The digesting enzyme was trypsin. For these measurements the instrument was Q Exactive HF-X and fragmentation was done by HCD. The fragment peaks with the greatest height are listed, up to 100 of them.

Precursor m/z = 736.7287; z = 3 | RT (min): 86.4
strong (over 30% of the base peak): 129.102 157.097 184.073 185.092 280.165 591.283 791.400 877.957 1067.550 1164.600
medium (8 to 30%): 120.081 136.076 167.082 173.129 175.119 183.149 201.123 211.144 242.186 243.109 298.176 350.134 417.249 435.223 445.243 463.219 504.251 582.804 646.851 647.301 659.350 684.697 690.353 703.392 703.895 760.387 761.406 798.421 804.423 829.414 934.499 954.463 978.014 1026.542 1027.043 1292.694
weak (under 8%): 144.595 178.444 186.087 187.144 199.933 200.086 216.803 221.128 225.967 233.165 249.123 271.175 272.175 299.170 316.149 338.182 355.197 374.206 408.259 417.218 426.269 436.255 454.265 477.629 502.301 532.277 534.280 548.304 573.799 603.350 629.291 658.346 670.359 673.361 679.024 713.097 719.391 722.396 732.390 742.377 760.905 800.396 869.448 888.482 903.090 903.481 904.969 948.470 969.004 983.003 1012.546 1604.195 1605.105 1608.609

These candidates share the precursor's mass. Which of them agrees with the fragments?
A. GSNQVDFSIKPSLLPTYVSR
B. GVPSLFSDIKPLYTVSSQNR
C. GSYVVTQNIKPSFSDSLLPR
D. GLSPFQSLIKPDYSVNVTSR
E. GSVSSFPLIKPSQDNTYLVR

Best fit: B

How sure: firm, 99%
What each peak is: 175.119: y1 | 417.218: y3 | 504.251: y4 | 591.283: y5 | 690.353: y6 | 791.400: y7 | 954.463: y8 | 1067.550: y9 | 534.280: y9++ | 1164.600: y10 | 582.804: y10++ | 1292.694: y11 | 646.851: y11++ | 703.392: y12++ | 760.905: y13++ | 804.423: y14++ | 877.957: y15++ | 934.499: y16++ | 978.014: y17++ | 1026.542: y18++ | 684.697: y18+++ | 157.097: b2 | 454.265: b5 | 573.799: y10-H2O++ | 869.448: y15-NH3++ | 969.004: y17-H2O++ | 436.255: b5-H2O | 670.359: b7-H2O | 129.102: a2 | 426.269: a5 | 167.082: PS-H2O internal | 173.129: SL-CO internal | 183.149: PL-CO internal | 185.092: PS internal | 201.123: SL internal | 211.144: PL internal | 242.186: IK internal | 243.109: QN internal | 280.165: PSL-H2O internal | 298.176: PSL internal | 316.149: SDI internal | 350.134: FSD internal | 374.206: PLY internal | 435.223: SLFS internal | 445.243: PSLF internal | 463.219: LFSD internal | 502.301: KPLY internal | 532.277: PSLFS internal | 647.301: PSLFSD internal | 120.081: immonium F | 136.076: immonium Y | 703.895: y12++ iso1 | 761.406: y13++ iso1 | 1027.043: y18++ iso1